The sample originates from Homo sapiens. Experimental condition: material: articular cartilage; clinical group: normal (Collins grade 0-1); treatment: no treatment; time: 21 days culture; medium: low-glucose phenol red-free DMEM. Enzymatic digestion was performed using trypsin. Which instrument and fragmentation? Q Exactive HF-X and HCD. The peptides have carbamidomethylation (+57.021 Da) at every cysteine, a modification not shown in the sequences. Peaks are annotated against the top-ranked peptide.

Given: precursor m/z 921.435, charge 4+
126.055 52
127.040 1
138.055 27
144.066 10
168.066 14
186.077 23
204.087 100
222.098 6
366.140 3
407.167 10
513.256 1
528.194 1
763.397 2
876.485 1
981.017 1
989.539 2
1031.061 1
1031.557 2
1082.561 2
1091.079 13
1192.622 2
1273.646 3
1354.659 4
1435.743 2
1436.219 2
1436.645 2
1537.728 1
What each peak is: -
Putative IDs: unknown